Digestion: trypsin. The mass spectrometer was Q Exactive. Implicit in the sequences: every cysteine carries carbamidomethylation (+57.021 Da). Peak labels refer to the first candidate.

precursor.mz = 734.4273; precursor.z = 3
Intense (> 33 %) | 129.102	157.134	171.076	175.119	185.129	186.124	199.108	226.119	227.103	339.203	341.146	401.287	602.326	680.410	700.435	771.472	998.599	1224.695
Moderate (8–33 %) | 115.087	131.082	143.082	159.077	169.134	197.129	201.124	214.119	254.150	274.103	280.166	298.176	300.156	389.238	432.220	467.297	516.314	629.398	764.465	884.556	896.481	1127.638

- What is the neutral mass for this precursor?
  Subtract 1.00728 from the m/z and multiply the result by 3: 2200.260 Da.

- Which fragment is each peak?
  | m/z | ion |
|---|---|
| 175.119 | y1 |
| 401.287 | y3 |
| 516.314 | y4 |
| 629.398 | y5 |
| 700.435 | y6 |
| 771.472 | y7 |
| 884.556 | y8 |
| 998.599 | y9 |
| 1127.638 | y10 |
| 1224.695 | y11 |
| 214.119 | b2 |
| 680.410 | b6 |
| 389.238 | b7++ |
| 186.124 | a2 |
| 115.087 | int(AA-CO) |
| 143.082 | int(AA) |
| 157.134 | int(LA-CO) |
| 169.134 | int(PV-CO) |
| 185.129 | int(LA) |
| 197.129 | int(PV) |
| 199.108 | int(TP) |
| 201.124 | int(VT) |
| 226.119 | int(PQ) |
| 227.103 | int(PE) |
| 280.166 | int(PVT-H2O) |
| 298.176 | int(PVT) |
| 300.156 | int(AID) |
| 339.203 | int(PQL) |
| 341.146 | int(PEN) |
| 467.297 | int(KPQL) |

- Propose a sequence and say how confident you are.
  * NVKPQLPVTPENLAAIDLIR: almost certain, 99%

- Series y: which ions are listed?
  y1, y3, y4, y5, y6, y7, y8, y9, y10 and y11.

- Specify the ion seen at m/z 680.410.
  m/z 680.410 corresponds to b6, i.e. the first 6 residues (NVKPQL), charge 1+.

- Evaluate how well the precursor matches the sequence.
  Calculated m/z: 734.4266; error: +1.0 ppm.